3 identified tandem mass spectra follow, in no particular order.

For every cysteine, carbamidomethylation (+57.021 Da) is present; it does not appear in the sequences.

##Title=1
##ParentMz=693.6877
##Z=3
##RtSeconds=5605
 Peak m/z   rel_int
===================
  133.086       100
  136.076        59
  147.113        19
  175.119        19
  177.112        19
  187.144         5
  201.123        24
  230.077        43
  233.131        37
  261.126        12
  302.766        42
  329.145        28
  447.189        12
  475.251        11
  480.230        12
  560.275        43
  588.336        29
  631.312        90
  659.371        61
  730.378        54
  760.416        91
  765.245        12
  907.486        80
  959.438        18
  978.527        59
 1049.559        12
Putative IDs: {"M(ox)LADLAVNDAAAFTALADAAK": 0.99}
Marked peaks: 760.42 -> y8, 631.31 -> b6, 907.49 -> y9, 659.37 -> y7, 978.53 -> y10, 730.38 -> b7, 230.08 -> int ND, 560.28 -> b5, 233.13 -> a2, 588.34 -> y6, 329.15 -> int VND, 201.12 -> y2-17, 147.11 -> y1, 959.44 -> b9, 1049.56 -> y11, 447.19 -> b4, 261.13 -> b2, 475.25 -> y5

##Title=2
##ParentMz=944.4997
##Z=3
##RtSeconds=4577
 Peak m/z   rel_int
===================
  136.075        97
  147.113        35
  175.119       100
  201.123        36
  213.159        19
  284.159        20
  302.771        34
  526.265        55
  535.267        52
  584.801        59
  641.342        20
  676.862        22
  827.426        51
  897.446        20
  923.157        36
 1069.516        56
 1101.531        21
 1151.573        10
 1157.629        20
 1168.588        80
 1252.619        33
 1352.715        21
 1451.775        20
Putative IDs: {"SVRPNDEVTAVLAVQTELKECM(ox)VVK": 0.90}
Marked peaks: 1168.59 -> b11, 584.80 -> b11(2+), 1069.52 -> b10, 526.27 -> b10-18(2+), 535.27 -> b10(2+), 923.16 -> p-64(3+), 201.12 -> int VT, 147.11 -> y1, 1252.62 -> y10, 676.86 -> b13(2+), 1352.72 -> b13, 897.45 -> b8, 641.34 -> b12(2+), 1451.78 -> b14, 213.16 -> int VL, 1151.57 -> y9

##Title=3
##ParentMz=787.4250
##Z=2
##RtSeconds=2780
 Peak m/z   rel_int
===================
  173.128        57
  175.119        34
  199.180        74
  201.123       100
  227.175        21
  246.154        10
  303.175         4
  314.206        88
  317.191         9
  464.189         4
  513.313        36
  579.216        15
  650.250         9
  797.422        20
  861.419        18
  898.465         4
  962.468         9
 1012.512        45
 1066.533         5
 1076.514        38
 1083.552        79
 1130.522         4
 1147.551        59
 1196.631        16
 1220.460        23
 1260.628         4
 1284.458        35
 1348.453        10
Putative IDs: {"TVLIANTSNM(ox)PVAAR": 0.99}
Marked peaks: 201.12 -> b2, 314.21 -> b3, 1083.55 -> y11-64, 199.18 -> int LI-28, 1147.55 -> y11, 173.13 -> a2, 1012.51 -> y10-64, 1076.51 -> y10, 513.31 -> y5, 175.12 -> y1, 227.18 -> int LI, 797.42 -> y8-64, 861.42 -> y8, 1196.63 -> y12-64, 246.15 -> y2, 962.47 -> y9, 317.19 -> y3, 1130.52 -> y11-17, 1260.63 -> y12, 898.47 -> y9-64

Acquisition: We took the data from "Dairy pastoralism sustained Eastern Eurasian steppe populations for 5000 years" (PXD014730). Sample details: organism: Homo sapiens (ancient); material: dental calculus; extract: demineralized, SP3 protein extraction. Proteins were proteolysed with trypsin. The mass spectrometer used for acquisition was Q Exactive.